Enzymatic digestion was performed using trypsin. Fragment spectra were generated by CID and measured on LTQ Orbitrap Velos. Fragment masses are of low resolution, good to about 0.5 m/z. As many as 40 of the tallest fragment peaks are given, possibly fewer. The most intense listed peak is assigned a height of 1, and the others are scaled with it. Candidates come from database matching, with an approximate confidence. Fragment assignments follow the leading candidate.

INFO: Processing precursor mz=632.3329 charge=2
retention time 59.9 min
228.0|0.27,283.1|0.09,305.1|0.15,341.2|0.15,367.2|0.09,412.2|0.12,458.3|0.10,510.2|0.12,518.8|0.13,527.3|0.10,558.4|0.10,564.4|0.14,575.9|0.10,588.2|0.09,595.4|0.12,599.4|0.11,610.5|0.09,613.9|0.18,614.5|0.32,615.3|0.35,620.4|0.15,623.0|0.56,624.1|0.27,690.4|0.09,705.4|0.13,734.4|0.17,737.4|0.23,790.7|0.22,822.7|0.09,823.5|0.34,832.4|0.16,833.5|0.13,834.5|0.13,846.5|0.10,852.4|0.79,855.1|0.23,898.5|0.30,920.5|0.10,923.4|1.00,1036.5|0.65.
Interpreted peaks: b2 = 228.0 | b3 = 341.2 | b4 = 412.2 | y4 = 510.2 | y9 2+ = 518.8 | b5 = 527.3 | y10 2+ = 575.9 | parent-H2O 2+ = 623.0 | y6 = 737.4 | y7 = 852.4 | y8 = 923.4 | y9 = 1036.5
Candidate sequences:
- INIADINFSEK	near certain
Modified residues: none | Elemental formula: C56H90N14O19 | Calculated monoisotopic mass: 1262.6507 Da | Mass error: +0.5 ppm | Intensity explained: 48% | Bond coverage: 6 of 10 | Observed mass: 1262.651 Da | Order not fixed by the main ion series: I6-N7, F8-K11